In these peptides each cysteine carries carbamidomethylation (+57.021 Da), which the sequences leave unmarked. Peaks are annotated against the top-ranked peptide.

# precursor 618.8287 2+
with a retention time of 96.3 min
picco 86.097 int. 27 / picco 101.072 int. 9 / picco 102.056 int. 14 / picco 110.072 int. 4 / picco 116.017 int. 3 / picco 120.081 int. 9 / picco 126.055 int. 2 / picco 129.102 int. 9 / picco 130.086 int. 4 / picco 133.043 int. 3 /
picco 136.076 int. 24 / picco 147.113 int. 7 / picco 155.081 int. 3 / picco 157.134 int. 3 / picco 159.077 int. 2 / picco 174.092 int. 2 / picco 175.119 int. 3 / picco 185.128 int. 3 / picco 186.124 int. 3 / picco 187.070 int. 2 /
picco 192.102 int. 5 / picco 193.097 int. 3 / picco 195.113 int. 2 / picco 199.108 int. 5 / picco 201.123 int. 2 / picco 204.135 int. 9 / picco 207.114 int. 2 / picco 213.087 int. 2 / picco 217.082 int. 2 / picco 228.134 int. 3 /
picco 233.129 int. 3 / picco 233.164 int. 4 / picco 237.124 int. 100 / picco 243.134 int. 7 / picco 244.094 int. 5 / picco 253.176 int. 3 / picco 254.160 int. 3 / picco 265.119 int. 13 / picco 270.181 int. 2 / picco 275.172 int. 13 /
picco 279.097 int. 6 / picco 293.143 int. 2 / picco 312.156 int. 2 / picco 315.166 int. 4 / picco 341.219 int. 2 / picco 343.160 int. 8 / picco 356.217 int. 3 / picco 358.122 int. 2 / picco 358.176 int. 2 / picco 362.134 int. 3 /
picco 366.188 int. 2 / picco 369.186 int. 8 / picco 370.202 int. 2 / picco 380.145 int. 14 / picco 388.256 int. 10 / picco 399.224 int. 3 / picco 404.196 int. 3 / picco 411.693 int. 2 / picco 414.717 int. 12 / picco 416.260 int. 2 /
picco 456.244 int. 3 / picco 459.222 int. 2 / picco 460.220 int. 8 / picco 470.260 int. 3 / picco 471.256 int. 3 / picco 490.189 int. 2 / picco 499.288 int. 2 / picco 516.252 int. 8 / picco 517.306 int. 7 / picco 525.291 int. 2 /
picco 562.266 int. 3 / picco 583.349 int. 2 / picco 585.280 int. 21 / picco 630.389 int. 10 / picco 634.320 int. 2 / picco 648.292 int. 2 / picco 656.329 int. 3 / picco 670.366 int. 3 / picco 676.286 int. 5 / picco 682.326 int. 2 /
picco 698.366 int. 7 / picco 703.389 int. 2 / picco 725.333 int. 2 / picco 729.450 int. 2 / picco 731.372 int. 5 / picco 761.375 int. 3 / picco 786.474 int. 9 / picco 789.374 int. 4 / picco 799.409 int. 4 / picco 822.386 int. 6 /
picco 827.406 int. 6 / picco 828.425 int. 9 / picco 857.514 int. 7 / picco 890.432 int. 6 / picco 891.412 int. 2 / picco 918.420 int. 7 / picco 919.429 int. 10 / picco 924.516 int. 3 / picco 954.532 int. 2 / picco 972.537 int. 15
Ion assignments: y1 147.113, y2 204.135, y3 275.172, y4 388.256, y6 630.389, y7 729.450, y8 786.474, y9 857.514, y10 972.537, b2 265.119, b3 380.145, y1-H2O 129.102, y1-NH3 130.086, y2-H2O 186.124, y5-H2O 499.288, y10-H2O 954.532, b3-H2O 362.134, b5-H2O 490.189, a2 237.124, internal LA-CO 157.134, internal DA-CO 159.077, internal LA 185.128, internal DA 187.070, internal AGV 228.134, internal IE 243.134, internal DAG 244.094, internal GVI 270.181, internal YD 279.097, internal AGVI 341.219, internal DAGV 343.160, internal IEL 356.217, internal GVIE 399.224, immonium L/I 86.097, immonium E 102.056, immonium Y 136.076
Sequence: TYDAGVIELAGK
Match confidence: high
Formula: C55H89N13O19; Theoretical neutral mass: 1235.6398 Da; Cleavages seen: 9 of 11; Organism: Caenorhabditis elegans; Residues the ladder does not order: T1-Y2, I7-E8

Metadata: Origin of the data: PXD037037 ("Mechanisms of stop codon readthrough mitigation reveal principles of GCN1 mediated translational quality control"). Species in the dataset: Caenorhabditis elegans and Homo sapiens. Protein cleavage by trypsin. Instrument: Q Exactive HF; fragmentation: HCD.